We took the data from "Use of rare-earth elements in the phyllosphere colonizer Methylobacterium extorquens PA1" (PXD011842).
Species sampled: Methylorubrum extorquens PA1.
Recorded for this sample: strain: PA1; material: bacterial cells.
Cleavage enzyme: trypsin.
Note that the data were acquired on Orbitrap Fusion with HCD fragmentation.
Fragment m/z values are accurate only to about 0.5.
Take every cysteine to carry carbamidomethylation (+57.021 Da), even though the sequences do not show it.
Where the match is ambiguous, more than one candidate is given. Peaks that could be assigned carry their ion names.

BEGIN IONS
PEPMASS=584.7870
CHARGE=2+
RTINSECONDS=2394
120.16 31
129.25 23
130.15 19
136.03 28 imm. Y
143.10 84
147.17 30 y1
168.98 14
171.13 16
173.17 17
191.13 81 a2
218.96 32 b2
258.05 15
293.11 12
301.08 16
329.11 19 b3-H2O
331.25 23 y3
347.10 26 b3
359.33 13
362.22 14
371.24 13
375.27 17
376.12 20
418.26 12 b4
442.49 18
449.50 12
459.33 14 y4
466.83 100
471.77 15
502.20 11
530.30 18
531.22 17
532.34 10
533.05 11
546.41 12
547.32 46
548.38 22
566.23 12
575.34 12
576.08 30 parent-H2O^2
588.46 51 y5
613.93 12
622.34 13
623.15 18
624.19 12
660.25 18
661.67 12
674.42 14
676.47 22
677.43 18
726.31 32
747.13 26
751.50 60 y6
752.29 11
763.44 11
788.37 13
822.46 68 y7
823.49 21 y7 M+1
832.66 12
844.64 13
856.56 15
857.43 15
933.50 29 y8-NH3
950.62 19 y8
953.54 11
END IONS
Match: SMQAYEQALK
Match confidence: near certain, 99%
Runners-up: n/a
Modified residues: none
Error: +0.0 ppm
Intensity explained: 37%
Cleavages seen: 7 of 9
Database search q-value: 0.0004
Neutral mass: 1167.559 Da
Residues whose order the peaks leave open: S1-M2, A8-L9